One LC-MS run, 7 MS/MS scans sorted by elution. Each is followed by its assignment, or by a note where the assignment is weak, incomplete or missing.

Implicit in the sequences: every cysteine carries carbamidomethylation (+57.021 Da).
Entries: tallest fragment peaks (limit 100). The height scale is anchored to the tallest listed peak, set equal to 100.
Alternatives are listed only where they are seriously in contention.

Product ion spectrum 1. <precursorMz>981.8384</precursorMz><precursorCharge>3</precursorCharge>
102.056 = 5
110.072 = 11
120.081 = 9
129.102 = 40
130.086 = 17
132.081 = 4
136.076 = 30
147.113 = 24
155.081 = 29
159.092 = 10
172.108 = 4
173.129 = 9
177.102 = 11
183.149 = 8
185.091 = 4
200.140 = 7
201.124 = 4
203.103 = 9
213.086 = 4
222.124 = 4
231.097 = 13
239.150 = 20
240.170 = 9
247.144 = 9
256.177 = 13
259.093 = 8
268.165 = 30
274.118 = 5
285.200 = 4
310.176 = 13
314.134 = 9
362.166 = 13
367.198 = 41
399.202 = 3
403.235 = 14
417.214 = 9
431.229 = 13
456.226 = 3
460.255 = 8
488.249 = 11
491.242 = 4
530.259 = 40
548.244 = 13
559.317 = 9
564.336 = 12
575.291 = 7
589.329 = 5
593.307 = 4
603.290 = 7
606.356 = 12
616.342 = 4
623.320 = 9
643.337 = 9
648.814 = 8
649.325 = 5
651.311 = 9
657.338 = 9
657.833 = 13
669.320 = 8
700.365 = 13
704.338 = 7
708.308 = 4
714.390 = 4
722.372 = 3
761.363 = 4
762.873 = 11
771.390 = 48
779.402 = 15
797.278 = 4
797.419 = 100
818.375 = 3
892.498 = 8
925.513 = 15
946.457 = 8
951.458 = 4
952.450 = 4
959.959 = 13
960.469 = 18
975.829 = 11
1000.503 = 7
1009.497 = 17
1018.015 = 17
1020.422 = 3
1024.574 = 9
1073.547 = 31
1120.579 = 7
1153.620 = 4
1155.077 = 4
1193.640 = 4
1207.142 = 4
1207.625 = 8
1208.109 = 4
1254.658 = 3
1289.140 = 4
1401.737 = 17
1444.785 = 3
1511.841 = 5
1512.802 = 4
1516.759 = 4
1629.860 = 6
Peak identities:
147.11	y1
310.18	y2
367.20	y3
530.26	y4
643.34	y5
700.37	y6
797.42	y7
925.51	y8
1024.57	y9
1153.62	y10
1254.66	y11
1401.74	y12
1516.76	y13
1629.86	y14
256.18	b2
606.36	b5
657.34	b11++
771.39	b13++
959.96	b16++
1009.50	b17++
1073.55	b18++
1207.14	b21++
129.10	y1-H2O
130.09	y1-NH3
239.15	b2-NH3
120.08	b2-NH3++
589.33	b5-NH3
648.81	b11-NH3++
762.87	b13-NH3++
951.46	b16-NH3++
1000.50	b17-H2O++
285.20	a3
975.83	p-NH3+++
155.08	int. PG
203.10	int. TE-CO
213.09	int. TE-H2O
231.10	int. TE
268.17	int. PGL
431.23	int. PGLY
488.25	int. PGLYG
651.31	int. PGLYGY
708.31	int. PGTHWE
102.06	immonium E
110.07	immonium H
136.08	immonium Y
159.09	immonium W
960.47	b16++ isotope
Likeliest peptide: VRGHRPGTHWEIDFTEVKPGLYGYK picked at isotope +1
How sure: very strong, 99%
Theoretical neutral mass: 2941.4987 Da | Residues whose order the peaks leave open: V1-R2, G3-R5, P6-E11

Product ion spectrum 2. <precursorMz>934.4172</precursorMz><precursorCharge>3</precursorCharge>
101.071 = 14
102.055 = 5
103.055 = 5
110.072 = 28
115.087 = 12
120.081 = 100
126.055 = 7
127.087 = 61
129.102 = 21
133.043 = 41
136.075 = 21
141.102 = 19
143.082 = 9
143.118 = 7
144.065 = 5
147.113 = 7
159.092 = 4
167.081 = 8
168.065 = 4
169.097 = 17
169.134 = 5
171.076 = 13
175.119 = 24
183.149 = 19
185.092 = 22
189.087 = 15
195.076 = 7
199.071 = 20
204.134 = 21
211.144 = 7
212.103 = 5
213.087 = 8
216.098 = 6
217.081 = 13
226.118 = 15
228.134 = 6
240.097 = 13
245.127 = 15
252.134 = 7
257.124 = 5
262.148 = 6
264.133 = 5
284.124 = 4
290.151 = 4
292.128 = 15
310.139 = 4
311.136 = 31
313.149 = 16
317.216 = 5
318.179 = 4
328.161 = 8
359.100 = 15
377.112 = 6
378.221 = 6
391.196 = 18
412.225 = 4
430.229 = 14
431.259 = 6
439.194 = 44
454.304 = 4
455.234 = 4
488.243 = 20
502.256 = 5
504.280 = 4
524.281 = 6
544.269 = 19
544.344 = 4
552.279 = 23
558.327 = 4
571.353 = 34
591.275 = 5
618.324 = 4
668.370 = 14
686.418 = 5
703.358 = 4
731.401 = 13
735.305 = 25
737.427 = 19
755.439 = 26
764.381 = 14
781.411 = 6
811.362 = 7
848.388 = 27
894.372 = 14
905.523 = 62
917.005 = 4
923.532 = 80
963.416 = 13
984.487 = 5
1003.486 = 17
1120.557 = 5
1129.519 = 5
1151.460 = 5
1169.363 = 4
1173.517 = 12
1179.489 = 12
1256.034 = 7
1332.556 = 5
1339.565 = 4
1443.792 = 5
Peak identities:
175.12	y1
391.20	y3
488.24	y4
735.31	y6
848.39	y7
963.42	y8
1179.49	y10
1256.03	y20++
143.08	b2
290.15	b3
811.36	b13++
115.09	a2
102.06	immonium E
110.07	immonium H
120.08	immonium F
133.04	immonium C(cam)
136.08	immonium Y
Likeliest peptide: AAFPLHDCRFNYESEDISCPSER picked at isotope +1
How sure: strong, 85%
Theoretical neutral mass: 2799.2017 Da | Protein: Anoctamin-6 (Ano6, Q6P9J9) | Taxon: Mus musculus | Residues whose order the peaks leave open: P4-E13, S14-E15, S18-C19, S21-E22

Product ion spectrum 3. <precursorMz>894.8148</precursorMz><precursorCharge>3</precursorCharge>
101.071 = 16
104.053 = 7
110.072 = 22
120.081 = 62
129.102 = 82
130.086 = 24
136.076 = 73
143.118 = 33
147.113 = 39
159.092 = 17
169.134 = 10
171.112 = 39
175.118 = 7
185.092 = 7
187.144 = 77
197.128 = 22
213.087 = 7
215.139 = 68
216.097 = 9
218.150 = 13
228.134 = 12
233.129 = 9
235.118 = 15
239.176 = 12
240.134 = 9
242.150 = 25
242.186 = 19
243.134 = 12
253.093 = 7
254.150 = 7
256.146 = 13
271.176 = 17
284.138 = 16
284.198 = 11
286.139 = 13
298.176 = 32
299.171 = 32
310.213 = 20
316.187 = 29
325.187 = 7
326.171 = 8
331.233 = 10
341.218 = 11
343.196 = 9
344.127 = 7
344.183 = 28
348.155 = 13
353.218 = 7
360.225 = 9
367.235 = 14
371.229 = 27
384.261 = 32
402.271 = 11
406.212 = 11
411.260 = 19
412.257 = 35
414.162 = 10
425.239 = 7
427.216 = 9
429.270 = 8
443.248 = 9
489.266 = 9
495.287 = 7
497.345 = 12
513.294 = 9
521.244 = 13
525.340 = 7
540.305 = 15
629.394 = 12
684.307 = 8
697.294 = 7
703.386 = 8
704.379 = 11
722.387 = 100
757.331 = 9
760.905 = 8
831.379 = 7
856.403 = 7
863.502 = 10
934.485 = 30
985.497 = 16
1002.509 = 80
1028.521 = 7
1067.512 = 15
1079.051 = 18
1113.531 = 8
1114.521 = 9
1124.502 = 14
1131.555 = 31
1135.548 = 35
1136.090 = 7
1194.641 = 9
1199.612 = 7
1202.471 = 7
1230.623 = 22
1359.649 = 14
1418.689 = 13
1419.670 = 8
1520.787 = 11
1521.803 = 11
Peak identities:
147.11	y1
218.15	y2
331.23	y3
402.27	y4
760.91	y13++
934.49	y16++
1028.52	y18++
1079.05	y19++
1199.61	y22++
171.11	b2
284.20	b3
341.22	b4
412.26	b5
525.34	b6
129.10	y1-H2O
130.09	y1-NH3
384.26	y4-H2O
703.39	y12-H2O++
143.12	a2
497.35	a6
242.15	int. LGA
286.14	int. STP
343.20	int. GALT
348.16	int. PYS
101.07	immonium Q
110.07	immonium H
136.08	immonium Y
Likeliest peptide: GLLGALTSTPYSPTQHLEREQALAK picked at isotope +1
How sure: very strong, 99%
Theoretical neutral mass: 2680.4184 Da | Residues whose order the peaks leave open: G1-L2, S8-T9, P10-S12, P13-Q21

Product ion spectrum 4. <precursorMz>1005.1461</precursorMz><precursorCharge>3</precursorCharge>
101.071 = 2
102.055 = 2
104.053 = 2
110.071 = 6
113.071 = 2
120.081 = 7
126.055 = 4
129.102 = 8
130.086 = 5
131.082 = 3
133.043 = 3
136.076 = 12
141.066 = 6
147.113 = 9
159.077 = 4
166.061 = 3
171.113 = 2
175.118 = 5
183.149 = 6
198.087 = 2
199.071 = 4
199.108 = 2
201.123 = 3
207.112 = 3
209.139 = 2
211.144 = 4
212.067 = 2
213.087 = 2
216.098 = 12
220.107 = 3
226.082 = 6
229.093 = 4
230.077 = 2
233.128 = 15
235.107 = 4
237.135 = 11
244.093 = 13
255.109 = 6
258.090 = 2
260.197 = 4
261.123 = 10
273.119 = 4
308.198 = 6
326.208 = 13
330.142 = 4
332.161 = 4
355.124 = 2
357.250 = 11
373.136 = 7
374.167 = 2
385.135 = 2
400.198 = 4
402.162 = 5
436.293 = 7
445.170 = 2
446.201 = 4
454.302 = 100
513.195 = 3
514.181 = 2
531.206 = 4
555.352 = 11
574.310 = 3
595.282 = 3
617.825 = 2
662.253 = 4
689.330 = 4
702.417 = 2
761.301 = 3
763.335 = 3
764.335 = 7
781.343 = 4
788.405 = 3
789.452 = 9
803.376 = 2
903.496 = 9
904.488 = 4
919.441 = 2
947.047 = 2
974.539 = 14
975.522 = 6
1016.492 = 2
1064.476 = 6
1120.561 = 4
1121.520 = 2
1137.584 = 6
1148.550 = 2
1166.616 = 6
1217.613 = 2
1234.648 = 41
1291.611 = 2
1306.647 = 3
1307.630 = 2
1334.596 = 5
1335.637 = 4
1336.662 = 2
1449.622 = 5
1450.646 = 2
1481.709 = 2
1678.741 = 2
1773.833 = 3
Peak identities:
147.11	y1
260.20	y2
357.25	y3
454.30	y4
555.35	y5
702.42	y6
789.45	y7
903.50	y8
974.54	y9
1137.58	y10
1234.65	y11
617.83	y11++
159.08	b2
273.12	b3
402.16	b4
531.21	b5
662.25	b6
761.30	b7
1064.48	b9
1121.52	b10
1334.60	b12
1449.62	b13
129.10	y1-H2O
130.09	y1-NH3
436.29	y4-H2O
1120.56	y10-NH3
1217.61	y11-NH3
141.07	b2-H2O
255.11	b3-H2O
385.14	b4-NH3
513.20	b5-H2O
514.18	b5-NH3
131.08	a2
374.17	a4
171.11	int. TP-CO
183.15	int. PI-CO
198.09	int. TN-H2O
199.11	int. TP
207.11	int. YA-CO
211.14	int. PI
216.10	int. TN
226.08	int. NE-H2O
229.09	int. NN
230.08	int. DN
233.13	int. PY-CO
235.11	int. YA
244.09	int. NE
261.12	int. PY
308.20	int. PPI
330.14	int. NNT
332.16	int. PYA
355.12	int. NEE-H2O
373.14	int. NEE
445.17	int. DNNT
446.20	int. PYAN
102.06	immonium E
104.05	immonium M
120.08	immonium F
136.08	immonium Y
Likeliest peptide: GTNEEMVFRGNVDNNTPYANSFTPPIK picked at isotope +1
How sure: strong, 90%
Theoretical neutral mass: 3011.4083 Da | Protein: EGF-like repeat and discoidin I-like domain-containing protein 3 (Edil3, O35474) | Taxon: Mus musculus | Residues whose order the peaks leave open: G1-T2, F8-R9, N11-V12, N14-T16

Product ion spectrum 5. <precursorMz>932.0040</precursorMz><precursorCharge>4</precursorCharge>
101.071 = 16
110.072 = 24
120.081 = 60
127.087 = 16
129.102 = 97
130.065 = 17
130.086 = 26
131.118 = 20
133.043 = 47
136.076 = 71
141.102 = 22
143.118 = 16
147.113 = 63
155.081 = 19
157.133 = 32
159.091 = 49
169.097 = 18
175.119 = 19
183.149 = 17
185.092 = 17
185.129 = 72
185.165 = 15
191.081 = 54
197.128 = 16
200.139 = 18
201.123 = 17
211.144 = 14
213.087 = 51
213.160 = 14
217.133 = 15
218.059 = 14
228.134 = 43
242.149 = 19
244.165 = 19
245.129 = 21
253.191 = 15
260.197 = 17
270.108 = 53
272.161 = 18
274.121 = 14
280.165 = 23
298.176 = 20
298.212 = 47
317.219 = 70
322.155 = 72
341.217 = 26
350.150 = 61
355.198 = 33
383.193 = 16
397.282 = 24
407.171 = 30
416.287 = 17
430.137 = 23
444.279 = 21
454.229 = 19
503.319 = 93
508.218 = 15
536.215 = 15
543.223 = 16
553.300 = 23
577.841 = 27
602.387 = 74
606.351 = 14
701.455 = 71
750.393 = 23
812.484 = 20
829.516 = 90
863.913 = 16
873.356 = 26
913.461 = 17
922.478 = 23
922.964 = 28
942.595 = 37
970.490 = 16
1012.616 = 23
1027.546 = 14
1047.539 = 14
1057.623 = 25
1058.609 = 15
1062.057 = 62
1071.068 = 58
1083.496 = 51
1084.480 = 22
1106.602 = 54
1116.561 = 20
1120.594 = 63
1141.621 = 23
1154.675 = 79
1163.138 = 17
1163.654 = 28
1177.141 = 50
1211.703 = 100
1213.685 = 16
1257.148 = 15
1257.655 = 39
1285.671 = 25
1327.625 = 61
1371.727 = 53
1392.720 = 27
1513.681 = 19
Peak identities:
147.11	y1
260.20	y2
317.22	y3
416.29	y4
503.32	y5
602.39	y6
701.46	y7
829.52	y8
942.60	y9
185.13	b2
298.21	b3
397.28	b4
1141.62	b11
922.48	b17++
1027.55	b19++
129.10	y1-H2O
130.09	y1-NH3
812.48	y8-NH3
157.13	a2
341.22	int. IQV
355.20	int. SPGI
101.07	immonium Q
133.04	immonium C(cam)
Likeliest peptide: IALVITDGRSDTQRDTTPLN[+0.9840]VLCSPGIQVVSVGIK picked at isotope +1
How sure: moderate, 70%
Next best: IALVITDGRSDTQRDTTPLNVLCSPGIQVVSVGIK picked at isotope +2 - very weak, 20%
A deamidated peptide is hard to tell from a heavier isotope of the unmodified one.
Protein: Collagen alpha-1(VI) chain (COL6A1, P12109) | Taxon: Homo sapiens

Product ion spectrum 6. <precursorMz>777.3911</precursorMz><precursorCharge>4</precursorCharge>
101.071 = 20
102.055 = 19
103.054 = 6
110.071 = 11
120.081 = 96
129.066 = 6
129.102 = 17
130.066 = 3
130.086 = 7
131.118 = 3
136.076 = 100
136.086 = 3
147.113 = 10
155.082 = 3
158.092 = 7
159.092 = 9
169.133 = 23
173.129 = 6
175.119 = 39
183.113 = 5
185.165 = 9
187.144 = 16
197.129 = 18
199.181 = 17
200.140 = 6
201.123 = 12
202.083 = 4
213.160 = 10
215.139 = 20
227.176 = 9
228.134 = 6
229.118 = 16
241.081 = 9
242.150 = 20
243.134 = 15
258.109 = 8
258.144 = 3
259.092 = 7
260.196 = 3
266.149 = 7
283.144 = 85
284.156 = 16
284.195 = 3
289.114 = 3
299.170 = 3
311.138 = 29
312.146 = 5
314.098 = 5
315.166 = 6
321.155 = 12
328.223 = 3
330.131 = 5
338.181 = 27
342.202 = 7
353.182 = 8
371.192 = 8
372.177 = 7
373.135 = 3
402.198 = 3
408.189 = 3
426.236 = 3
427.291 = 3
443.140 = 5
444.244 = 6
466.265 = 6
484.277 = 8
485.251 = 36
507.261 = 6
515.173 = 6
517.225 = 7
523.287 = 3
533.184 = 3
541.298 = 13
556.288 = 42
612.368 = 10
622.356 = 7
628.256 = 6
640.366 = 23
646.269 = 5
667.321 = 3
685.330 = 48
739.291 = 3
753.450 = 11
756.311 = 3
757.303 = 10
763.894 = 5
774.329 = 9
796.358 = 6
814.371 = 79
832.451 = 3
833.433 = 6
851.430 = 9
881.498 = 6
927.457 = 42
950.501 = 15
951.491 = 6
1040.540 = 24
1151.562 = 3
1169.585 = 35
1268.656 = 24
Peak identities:
175.12	y1
338.18	y2
485.25	y3
556.29	y4
685.33	y5
814.37	y6
927.46	y7
1040.54	y8
1169.59	y9
1268.66	y10
311.14	b2
408.19	b3
507.26	b4
851.43	b8
950.50	b9
158.09	y1-NH3
321.16	y2-NH3
667.32	y5-H2O
796.36	y6-H2O
283.14	a2
169.13	int. PV-CO
173.13	int. SL-CO
183.11	int. SL-H2O
185.17	int. VL-CO
197.13	int. PV
199.18	int. LL-CO
200.14	int. NI-CO
201.12	int. SL
202.08	int. SN
213.16	int. VL
215.14	int. EL-CO
227.18	int. LL
228.13	int. NI
229.12	int. VE
241.08	int. EE-H2O
242.15	int. LQ
243.13	int. EL
258.11	int. QE
258.14	int. SLG
259.09	int. EE
289.11	int. SSN
315.17	int. SNI
330.13	int. EEA
342.20	int. IVE
353.18	int. LQE-H2O
371.19	int. LQE
372.18	int. LEE
373.14	int. QED
402.20	int. SSNI
484.28	int. PVSSL
541.30	int. PVSSLG
101.07	immonium Q
102.06	immonium E
120.08	immonium F
136.08	immonium Y
Likeliest peptide: YFPVSSLGVLQEDSSNIVELLEEAFYR picked at isotope +2
How sure: moderate, 80%
Next best: YFPVSSLGVLQEDSSN[+0.9840]IVELLEEAFYR picked at isotope +1 - very weak, 10%
A deamidated peptide is hard to tell from a heavier isotope of the unmodified one.
Protein: Integrin beta-4 (Itgb4, A2A863) | Taxon: Mus musculus

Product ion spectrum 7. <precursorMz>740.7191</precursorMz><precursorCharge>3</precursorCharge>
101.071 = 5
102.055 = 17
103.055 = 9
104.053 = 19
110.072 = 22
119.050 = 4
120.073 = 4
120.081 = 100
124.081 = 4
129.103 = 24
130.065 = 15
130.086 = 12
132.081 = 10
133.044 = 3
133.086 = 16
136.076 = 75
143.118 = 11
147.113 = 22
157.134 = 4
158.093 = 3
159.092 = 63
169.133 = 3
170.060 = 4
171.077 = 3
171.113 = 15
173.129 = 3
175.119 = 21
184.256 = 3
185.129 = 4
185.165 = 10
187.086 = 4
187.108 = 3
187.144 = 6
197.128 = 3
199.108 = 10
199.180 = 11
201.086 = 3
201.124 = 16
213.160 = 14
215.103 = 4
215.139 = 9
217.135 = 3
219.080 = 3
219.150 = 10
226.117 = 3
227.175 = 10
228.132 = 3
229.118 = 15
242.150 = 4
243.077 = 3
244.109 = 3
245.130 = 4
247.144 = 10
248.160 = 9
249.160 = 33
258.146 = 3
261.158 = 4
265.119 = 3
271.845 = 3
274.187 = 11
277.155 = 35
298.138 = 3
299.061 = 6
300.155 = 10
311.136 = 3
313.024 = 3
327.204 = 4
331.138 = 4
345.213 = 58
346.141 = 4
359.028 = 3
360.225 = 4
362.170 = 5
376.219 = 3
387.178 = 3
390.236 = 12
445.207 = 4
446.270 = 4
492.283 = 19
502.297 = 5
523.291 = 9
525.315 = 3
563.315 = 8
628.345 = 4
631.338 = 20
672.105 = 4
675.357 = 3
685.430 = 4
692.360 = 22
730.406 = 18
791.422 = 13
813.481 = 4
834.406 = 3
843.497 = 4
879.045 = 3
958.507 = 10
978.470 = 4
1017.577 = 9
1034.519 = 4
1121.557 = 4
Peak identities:
147.11	y1
248.16	y2
345.21	y3
492.28	y4
563.32	y5
692.36	y6
791.42	y7
1034.52	y9
1121.56	y10
277.16	b2
390.24	b3
129.10	y1-H2O
130.09	y1-NH3
327.20	y3-H2O
249.16	a2
171.11	int. PT-CO
185.17	int. LV-CO
187.11	int. VD-CO
199.11	int. PT
199.18	int. LL-CO
201.09	int. EA
201.12	int. VE-CO
213.16	int. LV
215.10	int. VD
217.14	int. FP-CO
219.15	int. VF-CO
227.18	int. LL
229.12	int. VE
244.11	int. GW
245.13	int. FP
247.14	int. VF
300.16	int. VEA
331.14	int. SGW
360.23	int. LVF
362.17	int. FVD
445.21	int. EAFP
102.06	immonium E
120.08	immonium F
136.08	immonium Y
159.09	immonium W
Likeliest peptide: YLLVFVDTFSGWVEAFPTK picked at isotope +1
How sure: very strong, 99%
Theoretical neutral mass: 2218.1350 Da | Residues whose order the peaks leave open: Y1-L2, V4-F9, G11-W12

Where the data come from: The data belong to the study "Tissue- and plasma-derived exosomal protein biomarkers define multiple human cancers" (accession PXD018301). Species in the dataset: Homo sapiens and Mus musculus. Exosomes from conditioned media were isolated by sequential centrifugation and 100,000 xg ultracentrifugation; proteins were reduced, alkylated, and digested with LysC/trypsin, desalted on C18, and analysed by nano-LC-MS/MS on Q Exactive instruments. Sample details: strain: Pan02 (pancreatic cancer cell line); material: exosomes from cell culture supernatant; extract: sequential ultracentrifugation, tryptic digest. The protein sample was treated with trypsin for digestion. Method used for fragmentation: HCD.